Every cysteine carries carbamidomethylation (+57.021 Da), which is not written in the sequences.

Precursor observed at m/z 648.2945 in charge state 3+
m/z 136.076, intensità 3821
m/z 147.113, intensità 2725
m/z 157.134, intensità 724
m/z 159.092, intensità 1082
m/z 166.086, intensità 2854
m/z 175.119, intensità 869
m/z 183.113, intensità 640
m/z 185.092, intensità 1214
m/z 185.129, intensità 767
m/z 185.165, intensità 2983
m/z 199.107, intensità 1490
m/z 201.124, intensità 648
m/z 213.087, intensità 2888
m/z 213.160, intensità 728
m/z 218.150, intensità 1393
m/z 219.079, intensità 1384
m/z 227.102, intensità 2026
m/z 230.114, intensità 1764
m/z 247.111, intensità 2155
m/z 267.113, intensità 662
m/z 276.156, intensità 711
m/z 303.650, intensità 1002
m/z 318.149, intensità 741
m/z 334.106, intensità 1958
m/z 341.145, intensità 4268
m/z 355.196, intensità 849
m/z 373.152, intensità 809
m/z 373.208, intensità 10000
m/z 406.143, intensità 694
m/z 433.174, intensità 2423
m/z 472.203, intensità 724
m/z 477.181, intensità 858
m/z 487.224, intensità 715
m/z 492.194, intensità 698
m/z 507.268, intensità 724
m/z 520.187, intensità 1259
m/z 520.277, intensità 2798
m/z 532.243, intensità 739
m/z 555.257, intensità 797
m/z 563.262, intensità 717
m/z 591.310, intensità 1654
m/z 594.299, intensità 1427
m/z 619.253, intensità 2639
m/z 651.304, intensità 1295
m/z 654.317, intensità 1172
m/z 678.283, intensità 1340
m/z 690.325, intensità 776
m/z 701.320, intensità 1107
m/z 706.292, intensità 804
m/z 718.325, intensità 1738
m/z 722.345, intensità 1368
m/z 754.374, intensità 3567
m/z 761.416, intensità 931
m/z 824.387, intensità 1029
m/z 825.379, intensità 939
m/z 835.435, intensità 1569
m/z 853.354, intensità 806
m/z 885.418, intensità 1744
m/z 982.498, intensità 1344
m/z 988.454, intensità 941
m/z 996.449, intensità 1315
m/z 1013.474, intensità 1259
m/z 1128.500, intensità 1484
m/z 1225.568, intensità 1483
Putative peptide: VM(ox)ADWVPDQMYAFPEK
Confidence in the match: 99%
Mods: oxidation on M2
Formula: C89H127N19O26S2
Precursor mass error: -1.3 ppm
Intensity explained: 62%
Bonds covered: 14 of 15
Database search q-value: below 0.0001
Protein's organism: Streptococcus mutans
Annotated peaks:
m/z 136.076, intensità 3821 imm(Y)
m/z 147.113, intensità 2725 y1
m/z 157.134, intensità 724 ?
m/z 159.092, intensità 1082 imm(W)
m/z 166.086, intensità 2854 ?
m/z 175.119, intensità 869 ?
m/z 183.113, intensità 640 b2-CH4SO
m/z 185.092, intensità 1214 int PD-CO
m/z 185.129, intensità 767 ?
m/z 185.165, intensità 2983 ?
m/z 199.107, intensità 1490 int PE-CO
m/z 201.124, intensità 648 ?
m/z 213.087, intensità 2888 int PD
m/z 213.160, intensità 728 ?
m/z 218.150, intensità 1393 ?
m/z 219.079, intensità 1384 int M(ox)A
m/z 227.102, intensità 2026 int PE
m/z 230.114, intensità 1764 ?
m/z 247.111, intensità 2155 b2
m/z 267.113, intensità 662 ?
m/z 276.156, intensità 711 y2
m/z 303.650, intensità 1002 ?
m/z 318.149, intensità 741 b3
m/z 334.106, intensità 1958 int M(ox)AD
m/z 341.145, intensità 4268 int PDQ
m/z 355.196, intensità 849 y3-H2O
m/z 373.152, intensità 809 int ADW
m/z 373.208, intensità 10000 y3
m/z 406.143, intensità 694 ?
m/z 433.174, intensità 2423 b4
m/z 472.203, intensità 724 ?
m/z 477.181, intensità 858 ?
m/z 487.224, intensità 715 ?
m/z 492.194, intensità 698 ?
m/z 507.268, intensità 724 ?
m/z 520.187, intensità 1259 int M(ox)ADW
m/z 520.277, intensità 2798 y4
m/z 532.243, intensità 739 ?
m/z 555.257, intensità 797 b5-CH4SO
m/z 563.262, intensità 717 ?
m/z 591.310, intensità 1654 y5
m/z 594.299, intensità 1427 ?
m/z 619.253, intensità 2639 b5
m/z 651.304, intensità 1295 ?
m/z 654.317, intensità 1172 ?
m/z 678.283, intensità 1340 ?
m/z 690.325, intensità 776 a6
m/z 701.320, intensità 1107 ?
m/z 706.292, intensità 804 ?
m/z 718.325, intensità 1738 b6
m/z 722.345, intensità 1368 ?
m/z 754.374, intensità 3567 y6
m/z 761.416, intensità 931 ?
m/z 824.387, intensità 1029 ?
m/z 825.379, intensità 939 ?
m/z 835.435, intensità 1569 ?
m/z 853.354, intensità 806 ?
m/z 885.418, intensità 1744 y7
m/z 982.498, intensità 1344 ?
m/z 988.454, intensità 941 ?
m/z 996.449, intensità 1315 y8-NH3
m/z 1013.474, intensità 1259 y8
m/z 1128.500, intensità 1484 y9
m/z 1225.568, intensità 1483 ?

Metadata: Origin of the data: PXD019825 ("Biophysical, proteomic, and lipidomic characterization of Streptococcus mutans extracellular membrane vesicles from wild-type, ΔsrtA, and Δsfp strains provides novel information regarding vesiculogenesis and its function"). Taxon: Streptococcus mutans serotype C. The peptides result from digestion with trypsin. The data come from Q Exactive HF.